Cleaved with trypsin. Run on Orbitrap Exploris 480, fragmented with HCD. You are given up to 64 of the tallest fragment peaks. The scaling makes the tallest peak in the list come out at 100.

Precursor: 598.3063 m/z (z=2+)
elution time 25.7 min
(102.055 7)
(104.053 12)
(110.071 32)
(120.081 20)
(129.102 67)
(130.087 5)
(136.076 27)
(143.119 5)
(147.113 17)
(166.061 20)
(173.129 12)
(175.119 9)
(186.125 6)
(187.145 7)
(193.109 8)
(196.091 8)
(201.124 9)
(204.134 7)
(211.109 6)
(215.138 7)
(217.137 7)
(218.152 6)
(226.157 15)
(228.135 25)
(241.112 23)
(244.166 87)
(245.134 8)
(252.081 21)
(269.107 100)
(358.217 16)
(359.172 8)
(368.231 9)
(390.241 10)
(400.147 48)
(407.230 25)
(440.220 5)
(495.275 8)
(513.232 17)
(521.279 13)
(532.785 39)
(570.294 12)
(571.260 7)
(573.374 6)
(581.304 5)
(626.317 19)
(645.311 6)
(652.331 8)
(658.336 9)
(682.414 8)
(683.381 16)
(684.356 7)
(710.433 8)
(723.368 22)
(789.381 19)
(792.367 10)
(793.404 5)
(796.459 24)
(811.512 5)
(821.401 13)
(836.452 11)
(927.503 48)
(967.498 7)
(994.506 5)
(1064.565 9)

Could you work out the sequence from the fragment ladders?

The neutral mass is 1194.598 Da for the 2+ precursor at m/z 598.3063.

y ions in order from the C-terminus, measured from water plus a proton (19.018):
y1 147.113: +128.095 = K
y2 244.166: +97.053 = P
y3 407.230: +163.064 = Y
y4 570.294: +163.064 = Y
y5 683.381: +113.087 = L/I
y6 796.459: +113.078 = L/I
y7 927.503: +131.044 = M
y8 1064.565: +137.062 = H
Delta mass, final y ion to intact peptide (MH+): 131.04 = M

Here is the b series, read from the N-terminus and starting from a proton (1.007):
b2 269.107: +268.100 = possibly H + M (order not shown)
b3 400.147: +131.040 = M
b4 513.232: +113.085 = L/I
b5 626.317: +113.085 = L/I
b6 789.381: +163.064 = Y
Subtracting water and the last b ion from MH+: 388.21 = an unassigned stretch

The match is MHMIIYYPK (calculated mass 1194.593 Da). Caveat: nothing in these steps tells L from I.

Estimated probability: 99%
Ion assignments:
ion	m/z
Imm-M	104.05
Imm-H	110.07
y1-H2O	129.10
y1-NH3	130.09
Imm-Y	136.08
y1	147.11
int. MI-CO	217.14
y2-H2O	226.16
a2	241.11
y2	244.17
int. MI	245.13
b2	269.11
int. MII	358.22
int. IIY	390.24
b3	400.15
y3	407.23
int. IYY	440.22
int. HMII	495.28
b4	513.23
int. MIIY	521.28
y8^2	532.79
y4	570.29
b5	626.32
y5	683.38
b6	789.38
y6	796.46
y7	927.50
y8	1064.57